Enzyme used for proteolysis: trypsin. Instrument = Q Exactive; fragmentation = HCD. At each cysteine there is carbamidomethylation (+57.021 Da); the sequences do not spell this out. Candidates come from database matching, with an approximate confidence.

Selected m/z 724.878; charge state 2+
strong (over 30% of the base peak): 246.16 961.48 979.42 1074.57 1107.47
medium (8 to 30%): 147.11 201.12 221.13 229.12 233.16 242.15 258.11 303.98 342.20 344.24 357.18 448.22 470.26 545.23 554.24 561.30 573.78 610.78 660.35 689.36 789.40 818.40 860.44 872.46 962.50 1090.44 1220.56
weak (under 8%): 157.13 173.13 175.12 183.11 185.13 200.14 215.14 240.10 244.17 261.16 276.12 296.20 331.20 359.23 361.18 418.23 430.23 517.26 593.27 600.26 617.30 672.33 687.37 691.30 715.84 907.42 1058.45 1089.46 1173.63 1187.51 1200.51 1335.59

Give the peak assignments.
147.11 y1, 244.17 y2, 331.20 y3, 418.23 y4, 860.44 y8, 961.48 y9, 1074.57 y10, 1173.63 y11, 276.12 b3, 789.40 b8, 258.11 b3-18, 357.18 b4-18, 470.26 b5-18

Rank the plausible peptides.
SSTVLTAEELSSPK (99%)

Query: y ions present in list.
y1, y2, y3, y4, y8, y9, y10 and y11.

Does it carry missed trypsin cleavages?
No missed sites.

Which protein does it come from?
Capping protein regulator and myosin 1 linker 1 (CARMIL1, A0AAA9SUW9), residues 1082 to 1095.